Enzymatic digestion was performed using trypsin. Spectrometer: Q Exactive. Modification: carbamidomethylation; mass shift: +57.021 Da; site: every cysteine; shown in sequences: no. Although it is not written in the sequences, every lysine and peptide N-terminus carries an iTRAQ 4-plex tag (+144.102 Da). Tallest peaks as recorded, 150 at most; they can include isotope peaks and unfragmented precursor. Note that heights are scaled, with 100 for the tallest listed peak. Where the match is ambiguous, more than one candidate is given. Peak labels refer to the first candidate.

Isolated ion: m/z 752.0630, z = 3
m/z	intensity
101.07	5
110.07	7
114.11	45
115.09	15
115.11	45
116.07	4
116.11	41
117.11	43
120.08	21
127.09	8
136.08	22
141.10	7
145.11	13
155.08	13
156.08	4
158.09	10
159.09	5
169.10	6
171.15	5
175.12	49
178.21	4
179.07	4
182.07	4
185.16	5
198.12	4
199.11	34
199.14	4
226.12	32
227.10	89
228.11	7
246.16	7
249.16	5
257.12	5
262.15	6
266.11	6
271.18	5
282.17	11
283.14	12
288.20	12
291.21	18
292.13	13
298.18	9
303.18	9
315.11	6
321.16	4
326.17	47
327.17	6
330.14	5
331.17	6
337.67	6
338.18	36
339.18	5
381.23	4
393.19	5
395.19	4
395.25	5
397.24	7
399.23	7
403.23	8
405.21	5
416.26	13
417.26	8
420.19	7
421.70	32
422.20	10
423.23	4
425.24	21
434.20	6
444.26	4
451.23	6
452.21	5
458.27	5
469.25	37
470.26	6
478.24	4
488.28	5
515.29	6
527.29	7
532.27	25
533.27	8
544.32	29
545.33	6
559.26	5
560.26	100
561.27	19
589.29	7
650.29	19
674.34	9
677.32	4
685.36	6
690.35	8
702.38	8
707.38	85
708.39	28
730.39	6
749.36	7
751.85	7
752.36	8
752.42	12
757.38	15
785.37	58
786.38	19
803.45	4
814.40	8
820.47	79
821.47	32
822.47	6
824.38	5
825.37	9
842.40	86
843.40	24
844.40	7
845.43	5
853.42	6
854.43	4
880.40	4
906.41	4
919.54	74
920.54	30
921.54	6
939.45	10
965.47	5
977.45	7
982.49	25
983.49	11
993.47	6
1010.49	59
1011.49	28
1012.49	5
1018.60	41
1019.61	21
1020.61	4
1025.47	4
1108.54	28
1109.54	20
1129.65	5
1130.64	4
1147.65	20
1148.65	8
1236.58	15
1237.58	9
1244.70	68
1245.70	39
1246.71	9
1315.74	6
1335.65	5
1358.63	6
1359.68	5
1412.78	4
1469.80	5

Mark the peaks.
- 175.12: y1 +R
- 288.20: y2 +L
- 416.26: y3 +Q
- 544.32: y4 +Q
- 707.38: y5 +Y
- 820.47: y6 +I
- 919.54: y7 +V
- 1018.60: y8 +V
- 1147.65: y9 +E
- 1244.70: y10 +P
- 1315.74: y11 +A
- 1412.78: y12 +P
- 1469.80: y13 +G
- 246.16: b1 +T
- 303.18: b2 +G
- 560.26: b4 +PC
- 785.37: b6 +PQ
- 842.40: b7 +G
- 939.45: b8 +P
- 1010.49: b9 +A
- 1236.58: b11 +PE
- 1335.65: b12 +V
- 158.09: y1-NH3
- 271.18: y2-NH3
- 399.23: y3-NH3
- 527.29: y4-NH3
- 690.35: y5-NH3
- 803.45: y6-NH3
- 1129.65: y9-H2O
- 824.38: b7-H2O
- 825.37: b7-NH3
- 993.47: b9-NH3
- 532.27: a4
- 757.38: a6
- 814.40: a7
- 982.49: a9
- 127.09: GP-CO internal
- 141.10: PA-CO internal
- 155.08: GP internal
- 169.10: PA internal
- 171.15: VV-CO internal
- 198.12: PQ-CO internal
- 199.11: PE-CO internal
- 199.14: VV internal
- 226.12: PQ internal
- 227.10: PE internal
- 257.12: QQ internal
- 283.14: PQG internal
- 292.13: YQ internal
- 315.11: GPC internal
- 326.17: PEV internal
- 395.19: PAPE internal
- 405.21: IYQ internal
- 420.19: YQQ internal
- 425.24: PEVV internal
- 451.23: PQGPA internal
- 533.27: IYQQ internal
- 101.07: Imm-Q
- 136.08: Imm-Y
- 145.11: tag ion
- 114.11: tag reporter
- 115.11: tag reporter
- 116.11: tag reporter
- 117.11: tag reporter
- 228.11: PE internal isotope
- 327.17: PEV internal isotope
- 545.33: y4 isotope
- 561.27: b4 isotope
- 708.39: y5 isotope
- 786.38: b6 isotope
- 821.47: y6 isotope
- 822.47: y6 2nd isotope
- 843.40: b7 isotope
- 844.40: b7 2nd isotope
- 920.54: y7 isotope
- 921.54: y7 2nd isotope
- 983.49: a9 isotope
- 1011.49: b9 isotope
- 1012.49: b9 2nd isotope
- 1019.61: y8 isotope
- 1020.61: y8 2nd isotope
- 1130.64: y9-H2O isotope
- 1148.65: y9 isotope
- 1237.58: b11 isotope
- 1245.70: y10 isotope
- 1246.71: y10 2nd isotope

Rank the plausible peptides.
TGPCPQGPAPEVVIYQQLR 99%